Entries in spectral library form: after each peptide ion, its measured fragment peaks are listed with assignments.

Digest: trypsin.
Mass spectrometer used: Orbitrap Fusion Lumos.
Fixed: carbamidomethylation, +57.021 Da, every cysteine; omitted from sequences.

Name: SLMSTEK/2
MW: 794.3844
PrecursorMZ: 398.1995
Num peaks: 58
101.071 1
102.055 1 immonium E
104.053 6 immonium M
110.071 3
120.081 11
128.107 4
129.102 12 y1-H2O
130.086 6 y1-NH3
136.076 6
147.113 14 y1
169.133 3
171.076 3
173.128 100 a2
175.119 5
191.084 2 int MS-CO
197.129 2
201.069 1 int MS-H2O
201.123 12 b2
203.102 1 int TE-CO
212.102 2
213.087 2 int TE-H2O
217.136 2
219.079 3 int MS
231.097 3 int TE
233.164 4
240.136 4
258.145 12 y2-H2O
276.155 9 y2
284.103 3
290.145 3
300.116 3
302.116 8 int MST-H2O
311.171 1
320.127 2 int MST
338.181 4
342.191 3
347.228 1
359.192 3 y3-H2O
377.202 11 y3
403.164 1
411.186 2
413.148 2
419.193 2 b4
431.158 2
446.222 3 y4-H2O
449.170 1 int MSTE
458.262 1
464.234 21 y4
517.210 1
533.234 3
534.236 6
559.248 2
577.265 4 y5-H2O
586.318 4
595.274 38 y5
647.314 4
683.367 2
708.360 2 y6
Match confidence: 99%

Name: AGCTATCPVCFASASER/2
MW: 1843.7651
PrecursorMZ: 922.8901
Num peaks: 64
129.066 2 b2
133.043 11 immonium C(cam)
146.092 3
169.132 2
171.076 3
173.092 3 int TA
175.119 8 y1
198.088 2
200.102 2
204.134 2
218.059 4 int GC
244.074 3 int CT-H2O
261.101 2 a3
262.085 3 int CT
281.124 5
283.137 2
289.095 8 b3
299.134 7
315.112 5 int CTA-H2O
317.218 4
318.177 2
325.150 2
333.122 3 int CTA
347.100 8
352.160 4
357.159 7 int CPV
372.133 4 b4-H2O
379.142 3 int CFA
390.143 2 b4
391.191 4 y3
398.149 3
416.159 4
433.183 2
443.169 4 b5-H2O
453.209 2
460.183 9
462.231 5 y4
464.286 7
494.168 2
504.227 2 int PVCF
526.206 2
544.219 4 b6-H2O
549.260 10 y5
561.248 2
562.235 5
575.262 2 int PVCFA
579.260 5
607.255 7
620.299 9 y6
692.343 2
704.249 2 b7-H2O
720.336 2
767.367 12 y7
927.395 23 y8
1026.458 5 y9
1105.509 3 y10-H2O
1106.491 3 y10-NH3
1123.517 100 y10
1265.522 4
1283.546 44 y11
1366.583 3 y12-H2O
1384.594 37 y12
1455.629 14 y13
1556.689 5 y14
Match confidence: 99%